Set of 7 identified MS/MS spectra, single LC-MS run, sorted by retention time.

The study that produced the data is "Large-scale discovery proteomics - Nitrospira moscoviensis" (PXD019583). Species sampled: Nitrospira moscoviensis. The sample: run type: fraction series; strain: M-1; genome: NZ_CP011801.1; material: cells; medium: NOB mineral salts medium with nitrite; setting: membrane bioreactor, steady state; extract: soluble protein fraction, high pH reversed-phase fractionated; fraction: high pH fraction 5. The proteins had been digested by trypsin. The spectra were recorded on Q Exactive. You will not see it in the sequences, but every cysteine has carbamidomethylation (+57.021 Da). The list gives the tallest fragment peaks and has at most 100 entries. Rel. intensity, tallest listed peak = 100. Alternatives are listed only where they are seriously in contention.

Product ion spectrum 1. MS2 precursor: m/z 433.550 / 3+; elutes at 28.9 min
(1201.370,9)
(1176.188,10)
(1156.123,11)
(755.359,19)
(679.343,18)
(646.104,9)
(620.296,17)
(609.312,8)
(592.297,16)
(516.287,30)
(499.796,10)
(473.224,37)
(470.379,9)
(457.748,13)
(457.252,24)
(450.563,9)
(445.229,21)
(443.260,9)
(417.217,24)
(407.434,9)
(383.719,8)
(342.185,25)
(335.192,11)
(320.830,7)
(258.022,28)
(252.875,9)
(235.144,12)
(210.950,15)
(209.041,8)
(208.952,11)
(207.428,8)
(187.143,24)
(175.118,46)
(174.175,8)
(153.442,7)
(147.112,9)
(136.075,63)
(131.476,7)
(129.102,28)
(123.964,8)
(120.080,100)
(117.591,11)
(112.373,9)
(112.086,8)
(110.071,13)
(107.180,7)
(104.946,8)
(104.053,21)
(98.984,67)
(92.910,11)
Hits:
* RANMFYVNQR [near certain, 99%]
Molecular formula: C56H87N19O15S
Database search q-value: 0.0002
Taxon: Nitrospira moscoviensis
Order not shown by the fragments: R1-N3, N8-Q9
Fragment assignments:
120.080: Imm-F
136.075: Imm-Y
175.118: y_1
473.224: b_4
516.287: y_4
342.185: b_3
417.217: y_3
445.229: a_4
104.053: Imm-M
679.343: y_5
620.296: b_5
592.297: a_5
112.086: Imm-R-NH3

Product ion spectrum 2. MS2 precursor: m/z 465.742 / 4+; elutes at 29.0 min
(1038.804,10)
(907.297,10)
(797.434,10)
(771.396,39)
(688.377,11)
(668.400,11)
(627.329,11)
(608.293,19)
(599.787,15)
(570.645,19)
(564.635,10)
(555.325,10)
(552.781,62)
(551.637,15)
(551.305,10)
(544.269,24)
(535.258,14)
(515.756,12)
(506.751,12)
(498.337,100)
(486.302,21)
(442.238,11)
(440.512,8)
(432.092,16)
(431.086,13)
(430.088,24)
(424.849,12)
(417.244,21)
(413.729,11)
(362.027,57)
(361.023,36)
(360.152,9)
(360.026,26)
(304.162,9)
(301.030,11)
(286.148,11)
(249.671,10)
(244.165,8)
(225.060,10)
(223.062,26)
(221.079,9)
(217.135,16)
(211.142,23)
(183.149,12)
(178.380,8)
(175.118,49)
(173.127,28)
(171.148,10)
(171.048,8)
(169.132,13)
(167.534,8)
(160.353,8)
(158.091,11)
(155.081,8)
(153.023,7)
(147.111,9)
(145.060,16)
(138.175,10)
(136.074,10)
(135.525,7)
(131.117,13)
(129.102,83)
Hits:
* SGGGKRPGFEGGQM[+15.9949]PLIR [very likely, 90%]
Molecular formula: C79H130N26O24S
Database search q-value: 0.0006
Taxon: Nitrospira moscoviensis
Order not shown by the fragments: S1-G2, G3-G11, P15-I17
Fragment assignments:
498.337: y_4
175.118: y_1
544.269: b_12 2+
608.293: b_13 2+
145.060: b_2
599.787: b_13-NH3 2+
535.258: b_12-H2O 2+
506.751: b_11-H2O 2+
515.756: b_11 2+
158.091: y_1-NH3
249.671: y_4 2+

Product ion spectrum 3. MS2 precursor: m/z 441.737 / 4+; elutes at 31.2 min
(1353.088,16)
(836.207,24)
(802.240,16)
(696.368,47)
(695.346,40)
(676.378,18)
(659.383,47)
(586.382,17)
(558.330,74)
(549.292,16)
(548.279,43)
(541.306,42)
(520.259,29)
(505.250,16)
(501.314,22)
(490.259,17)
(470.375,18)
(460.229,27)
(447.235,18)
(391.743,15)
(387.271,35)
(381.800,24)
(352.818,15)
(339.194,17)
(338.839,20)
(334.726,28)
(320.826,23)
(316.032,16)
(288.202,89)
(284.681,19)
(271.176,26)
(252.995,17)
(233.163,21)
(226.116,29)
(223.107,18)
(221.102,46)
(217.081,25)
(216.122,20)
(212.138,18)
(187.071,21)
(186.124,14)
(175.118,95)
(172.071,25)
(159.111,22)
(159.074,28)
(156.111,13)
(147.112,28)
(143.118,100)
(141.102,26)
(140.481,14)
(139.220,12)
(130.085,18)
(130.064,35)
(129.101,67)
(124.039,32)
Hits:
* M[+15.9949]KEGKDTISVTGNVLR [very likely, 90%]
Molecular formula: C73H130N22O26S
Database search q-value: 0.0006
Taxon: Nitrospira moscoviensis
Order not shown by the fragments: M1-I8, S9-V10
Fragment assignments:
175.118: y_1
288.202: y_2
558.330: y_5
659.383: y_6
541.306: y_5-NH3
387.271: y_3
460.229: b_8 2+
271.176: y_2-NH3
501.314: y_4
212.138: b_2-CH4SO

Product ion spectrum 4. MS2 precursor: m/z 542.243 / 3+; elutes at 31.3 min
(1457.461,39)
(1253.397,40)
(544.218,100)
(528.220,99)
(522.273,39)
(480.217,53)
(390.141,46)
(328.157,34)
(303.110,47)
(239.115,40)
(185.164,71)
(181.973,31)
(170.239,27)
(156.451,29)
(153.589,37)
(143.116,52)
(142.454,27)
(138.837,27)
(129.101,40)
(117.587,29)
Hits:
* LVGHDGMGGSGLGPSHM[+15.9949] [very likely, 85%]
* LVGHDGM[+15.9949]GGSGLGPSHM [long shot, 5%]
Molecular formula: C66H105N21O23S2
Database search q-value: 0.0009
Taxon: Nitrospira moscoviensis
Order not shown by the fragments: L1-D5, G6-L12, G13-P14, H16-M17
Fragment assignments under the best match:
544.218: y_5
185.164: a_2
480.217: y_5-CH4SO
303.110: y_2
390.141: y_3
239.115: y_2-CH4SO
522.273: b_5

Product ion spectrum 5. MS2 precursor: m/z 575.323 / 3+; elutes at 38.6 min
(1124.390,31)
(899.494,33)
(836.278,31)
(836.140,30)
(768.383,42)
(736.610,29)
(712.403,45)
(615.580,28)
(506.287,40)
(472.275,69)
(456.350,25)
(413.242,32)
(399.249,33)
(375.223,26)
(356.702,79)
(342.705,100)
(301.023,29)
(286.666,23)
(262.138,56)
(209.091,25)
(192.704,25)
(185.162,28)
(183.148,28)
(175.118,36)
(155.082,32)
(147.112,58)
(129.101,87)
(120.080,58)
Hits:
* IHRPAHLANLEPLDK [very likely, 90%]
Molecular formula: C77H126N24O21
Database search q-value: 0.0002
Taxon: Nitrospira moscoviensis
Order not shown by the fragments: I1-H6, A8-E11
Fragment assignments:
129.101: y_1-H2O
356.702: b_6 2+
472.275: y_4
147.112: y_1
262.138: y_2
712.403: b_6
899.494: y_8
413.242: b_7 2+
375.223: y_3

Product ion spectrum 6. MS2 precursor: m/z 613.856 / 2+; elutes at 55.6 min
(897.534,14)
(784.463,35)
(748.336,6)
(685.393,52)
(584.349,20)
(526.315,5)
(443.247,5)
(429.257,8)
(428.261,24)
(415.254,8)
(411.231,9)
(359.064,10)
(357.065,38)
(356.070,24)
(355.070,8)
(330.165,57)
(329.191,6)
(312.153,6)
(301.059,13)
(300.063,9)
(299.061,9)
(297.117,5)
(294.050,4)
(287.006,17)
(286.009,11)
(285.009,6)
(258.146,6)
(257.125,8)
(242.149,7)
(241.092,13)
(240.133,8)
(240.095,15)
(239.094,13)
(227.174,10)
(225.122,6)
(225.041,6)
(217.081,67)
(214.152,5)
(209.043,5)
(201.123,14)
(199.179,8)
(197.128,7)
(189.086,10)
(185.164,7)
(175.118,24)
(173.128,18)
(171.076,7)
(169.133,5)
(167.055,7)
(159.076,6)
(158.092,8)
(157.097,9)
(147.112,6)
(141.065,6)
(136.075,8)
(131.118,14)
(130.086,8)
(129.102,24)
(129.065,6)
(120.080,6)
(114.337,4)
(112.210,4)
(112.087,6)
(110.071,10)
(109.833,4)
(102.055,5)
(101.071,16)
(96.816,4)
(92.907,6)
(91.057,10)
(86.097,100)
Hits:
* SELLVTGVPVGR [near certain, 99%]
Molecular formula: C54H95N15O17
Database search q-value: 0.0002
Taxon: Nitrospira moscoviensis
Order not shown by the fragments: S1-E2, G7-V8, P9-G11
Fragment assignments:
86.097: Imm-L/I
217.081: b_2
330.165: b_3
685.393: y_7
784.463: y_8
175.118: y_1
129.102: int. GV-CO
428.261: y_4
584.349: y_6
173.128: int. VT-CO
201.123: int. VT
189.086: a_2
227.174: int. LL
157.097: int. GV
411.231: y_4-NH3
199.179: int. LL-CO
415.254: a_4
158.092: y_1-NH3
197.128: int. VP
141.065: int. TG-H2O
312.153: b_3-H2O
159.076: int. TG
112.087: Imm-R-NH3
443.247: b_4
169.133: int. VP-CO
102.055: Imm-E

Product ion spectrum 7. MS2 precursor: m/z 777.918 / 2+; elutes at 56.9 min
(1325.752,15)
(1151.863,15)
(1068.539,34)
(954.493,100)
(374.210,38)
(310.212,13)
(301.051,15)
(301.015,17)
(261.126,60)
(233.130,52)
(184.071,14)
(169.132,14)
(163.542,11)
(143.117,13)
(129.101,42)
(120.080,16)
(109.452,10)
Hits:
* M[+15.9949]ILLNPGPVNVSER [very likely, 90%]
Molecular formula: C67H115N19O21S
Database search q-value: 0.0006
Taxon: Nitrospira moscoviensis
Order not shown by the fragments: M1-I2, P6-R14
Fragment assignments:
954.493: y_9
261.126: b_2
233.130: a_2
374.210: b_3
1068.539: y_10
310.212: b_3-CH4SO